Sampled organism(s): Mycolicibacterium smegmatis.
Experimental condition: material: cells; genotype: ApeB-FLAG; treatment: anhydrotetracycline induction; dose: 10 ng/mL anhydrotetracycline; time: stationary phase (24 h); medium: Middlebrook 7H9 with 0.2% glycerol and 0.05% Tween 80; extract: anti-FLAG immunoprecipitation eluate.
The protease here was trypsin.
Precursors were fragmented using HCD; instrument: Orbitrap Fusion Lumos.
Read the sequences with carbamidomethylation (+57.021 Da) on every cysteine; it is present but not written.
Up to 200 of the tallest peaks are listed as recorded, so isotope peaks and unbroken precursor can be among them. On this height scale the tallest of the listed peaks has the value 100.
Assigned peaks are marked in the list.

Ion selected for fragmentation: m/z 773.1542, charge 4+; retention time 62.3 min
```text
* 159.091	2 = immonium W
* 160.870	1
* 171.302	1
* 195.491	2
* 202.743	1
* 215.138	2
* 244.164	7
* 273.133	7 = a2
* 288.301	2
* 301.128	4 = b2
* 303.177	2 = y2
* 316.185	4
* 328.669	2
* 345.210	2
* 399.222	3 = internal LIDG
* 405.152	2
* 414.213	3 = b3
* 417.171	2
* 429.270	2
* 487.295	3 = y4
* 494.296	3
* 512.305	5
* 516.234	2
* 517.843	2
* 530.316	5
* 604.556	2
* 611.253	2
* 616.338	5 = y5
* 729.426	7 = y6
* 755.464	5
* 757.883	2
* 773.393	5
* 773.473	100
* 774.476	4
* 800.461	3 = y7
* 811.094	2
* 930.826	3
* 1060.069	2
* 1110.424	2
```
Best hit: NWLIDGPLHLSKEQIDSAGNTAIEALQR [0.90]
Chemical formula: C135H217N39O44
Calculated monoisotopic mass: 3088.5942 Da
Mass error: -2.1 ppm
Explained intensity: 18%
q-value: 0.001
Stretches of unproven order: N1-W2, I4-T21, A25-L26, Q27-R28